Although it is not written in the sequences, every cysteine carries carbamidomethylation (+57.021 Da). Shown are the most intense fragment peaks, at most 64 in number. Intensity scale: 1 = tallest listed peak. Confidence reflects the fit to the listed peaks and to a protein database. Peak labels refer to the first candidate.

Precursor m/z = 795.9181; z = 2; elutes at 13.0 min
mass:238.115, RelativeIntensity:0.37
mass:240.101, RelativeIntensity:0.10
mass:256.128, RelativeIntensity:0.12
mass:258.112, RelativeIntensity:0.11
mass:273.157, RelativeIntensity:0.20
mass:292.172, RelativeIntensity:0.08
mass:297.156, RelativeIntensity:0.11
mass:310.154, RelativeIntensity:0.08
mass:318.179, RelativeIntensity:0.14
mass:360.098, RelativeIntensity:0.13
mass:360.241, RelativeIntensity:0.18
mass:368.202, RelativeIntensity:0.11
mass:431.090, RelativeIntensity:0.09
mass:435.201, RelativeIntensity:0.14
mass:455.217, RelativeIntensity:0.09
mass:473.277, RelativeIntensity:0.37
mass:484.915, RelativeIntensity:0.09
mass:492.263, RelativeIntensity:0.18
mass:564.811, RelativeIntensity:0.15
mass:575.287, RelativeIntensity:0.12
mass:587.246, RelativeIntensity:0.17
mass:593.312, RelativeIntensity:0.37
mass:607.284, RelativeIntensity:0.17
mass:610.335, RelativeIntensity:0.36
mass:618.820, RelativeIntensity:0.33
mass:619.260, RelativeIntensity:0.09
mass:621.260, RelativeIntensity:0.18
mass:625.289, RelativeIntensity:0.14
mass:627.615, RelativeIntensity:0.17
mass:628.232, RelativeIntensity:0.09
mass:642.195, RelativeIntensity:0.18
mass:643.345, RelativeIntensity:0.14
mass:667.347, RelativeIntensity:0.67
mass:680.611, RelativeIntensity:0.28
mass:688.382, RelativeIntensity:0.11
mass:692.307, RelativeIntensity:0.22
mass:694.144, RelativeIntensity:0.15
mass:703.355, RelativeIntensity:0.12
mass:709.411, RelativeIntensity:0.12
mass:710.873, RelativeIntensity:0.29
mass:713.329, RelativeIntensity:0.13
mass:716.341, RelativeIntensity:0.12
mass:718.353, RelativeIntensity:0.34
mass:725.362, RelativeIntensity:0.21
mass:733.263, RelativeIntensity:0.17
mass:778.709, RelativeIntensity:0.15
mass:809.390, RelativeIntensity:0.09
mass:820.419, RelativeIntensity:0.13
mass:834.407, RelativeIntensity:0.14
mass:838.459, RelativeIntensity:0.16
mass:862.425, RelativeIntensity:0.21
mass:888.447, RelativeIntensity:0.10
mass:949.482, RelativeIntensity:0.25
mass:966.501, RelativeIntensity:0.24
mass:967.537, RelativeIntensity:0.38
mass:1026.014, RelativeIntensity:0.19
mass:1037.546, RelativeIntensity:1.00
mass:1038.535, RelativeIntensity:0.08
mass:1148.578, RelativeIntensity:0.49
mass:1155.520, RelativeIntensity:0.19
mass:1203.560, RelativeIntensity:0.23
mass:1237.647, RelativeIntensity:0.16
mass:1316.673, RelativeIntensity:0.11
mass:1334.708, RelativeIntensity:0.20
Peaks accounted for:
y4: 473.277
y5: 610.335
y6: 709.411
y7: 838.459
y8: 966.501
y9: 1037.546
y11 2+: 618.820
y12 2+: 667.347
y13 2+: 710.873
y5-NH3: 593.312
y8-NH3: 949.482
y10-NH3: 1148.578
y12-NH3: 1316.673
internal ASP-H2O: 238.115
internal ASP: 256.128
internal PAQ: 297.156
internal PAQAQE: 625.289
Putative peptide: VASPAQAQEVHANLR
Assignment confidence: 99%
Close rivals: none
Calculated mass: 1589.8274 Da
Precursor mass error: -3.6 ppm
Backbone bonds with an ion: 9 of 14
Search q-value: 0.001

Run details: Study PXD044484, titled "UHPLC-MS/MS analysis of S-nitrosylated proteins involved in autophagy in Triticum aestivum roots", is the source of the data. Origin (species): Triticum aestivum. Recorded for this sample: strain: Kazanskaya Yubileinaya; material: root tips; extract: water-soluble proteins, in-gel trypsin digest of excised gel band. Enzyme used for proteolysis: trypsin. Instrument | timsTOF Pro 2.